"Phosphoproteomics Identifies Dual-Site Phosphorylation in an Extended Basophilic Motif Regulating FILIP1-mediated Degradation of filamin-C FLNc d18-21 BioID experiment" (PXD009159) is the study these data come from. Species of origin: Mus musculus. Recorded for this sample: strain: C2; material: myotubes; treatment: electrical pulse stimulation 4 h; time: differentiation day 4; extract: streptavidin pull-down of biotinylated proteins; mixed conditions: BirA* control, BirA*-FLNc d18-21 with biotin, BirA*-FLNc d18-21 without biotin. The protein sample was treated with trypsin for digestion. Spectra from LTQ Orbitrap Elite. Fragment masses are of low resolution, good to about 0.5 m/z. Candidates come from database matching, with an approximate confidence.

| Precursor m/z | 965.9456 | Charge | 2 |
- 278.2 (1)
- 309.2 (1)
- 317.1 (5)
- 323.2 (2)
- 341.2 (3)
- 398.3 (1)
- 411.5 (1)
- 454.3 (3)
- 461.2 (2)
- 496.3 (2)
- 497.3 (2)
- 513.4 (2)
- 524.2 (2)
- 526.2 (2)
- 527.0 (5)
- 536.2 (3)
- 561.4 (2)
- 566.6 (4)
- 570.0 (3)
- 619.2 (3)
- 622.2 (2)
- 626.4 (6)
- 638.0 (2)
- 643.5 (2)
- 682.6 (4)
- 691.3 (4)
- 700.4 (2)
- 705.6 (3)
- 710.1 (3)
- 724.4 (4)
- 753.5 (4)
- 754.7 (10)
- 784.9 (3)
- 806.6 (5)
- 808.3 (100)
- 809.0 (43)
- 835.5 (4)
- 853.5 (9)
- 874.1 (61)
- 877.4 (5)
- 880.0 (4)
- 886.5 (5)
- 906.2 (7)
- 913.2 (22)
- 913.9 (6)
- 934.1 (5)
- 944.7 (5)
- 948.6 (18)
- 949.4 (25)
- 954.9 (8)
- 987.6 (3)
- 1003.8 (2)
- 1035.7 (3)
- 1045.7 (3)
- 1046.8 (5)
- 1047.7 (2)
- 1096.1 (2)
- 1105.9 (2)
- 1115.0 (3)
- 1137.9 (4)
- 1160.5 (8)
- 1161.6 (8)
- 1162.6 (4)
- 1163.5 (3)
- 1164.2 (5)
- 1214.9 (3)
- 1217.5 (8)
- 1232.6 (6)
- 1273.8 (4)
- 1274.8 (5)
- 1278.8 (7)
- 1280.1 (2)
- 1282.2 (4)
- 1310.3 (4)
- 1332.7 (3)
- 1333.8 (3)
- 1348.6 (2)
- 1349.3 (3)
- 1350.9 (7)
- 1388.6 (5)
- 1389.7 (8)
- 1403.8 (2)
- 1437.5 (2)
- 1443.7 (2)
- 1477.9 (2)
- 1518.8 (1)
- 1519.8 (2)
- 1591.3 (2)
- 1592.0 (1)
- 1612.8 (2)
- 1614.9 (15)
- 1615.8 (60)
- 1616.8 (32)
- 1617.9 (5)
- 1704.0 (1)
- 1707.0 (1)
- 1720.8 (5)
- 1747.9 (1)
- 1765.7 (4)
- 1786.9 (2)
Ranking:
1) NAMPEDIDEYAVEIEGK(+8.01) (firm)
Modifications: a heavy SILAC label on K17
Backbone bonds with an ion: 7 of 16
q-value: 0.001
Species: Mus musculus
Measured neutral mass: 1929.877 Da
Order not fixed by the main ion series: N1-M3, P4-D6, I7-D8, E9-A11, E15-K17
Annotation:
b3	317.1
y3	341.2
y4	454.3
b5-17	526.2
y6	682.6
y14(2+)	808.3
b8	886.5
a9	987.6
y9	1045.7
y10 or b10-18	1160.5
b11-17	1232.6
y11	1273.8
b12	1348.6
y14	1614.9